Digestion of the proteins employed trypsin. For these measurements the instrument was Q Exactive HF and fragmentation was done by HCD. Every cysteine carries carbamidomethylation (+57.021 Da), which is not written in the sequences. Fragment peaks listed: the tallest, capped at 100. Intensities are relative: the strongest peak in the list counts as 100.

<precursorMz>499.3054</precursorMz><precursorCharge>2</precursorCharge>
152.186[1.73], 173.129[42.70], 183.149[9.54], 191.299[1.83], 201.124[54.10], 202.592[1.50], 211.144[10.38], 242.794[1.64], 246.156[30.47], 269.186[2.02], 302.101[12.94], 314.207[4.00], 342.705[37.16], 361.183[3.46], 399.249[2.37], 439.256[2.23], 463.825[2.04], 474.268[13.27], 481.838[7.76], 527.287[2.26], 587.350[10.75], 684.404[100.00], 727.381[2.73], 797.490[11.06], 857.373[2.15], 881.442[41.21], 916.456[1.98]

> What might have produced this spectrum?
1) SLLPLLDAR (confidence 99%)

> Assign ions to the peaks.
a2 (173.129); LP-CO internal (183.149); b2 (201.124); LP internal (211.144); y2 (246.156); b3 (314.207); y6(2+) (342.705); y3 (361.183); y7(2+) (399.249); PLLD internal (439.256); y4 (474.268); y5 (587.350); y6 (684.404); y7 (797.490)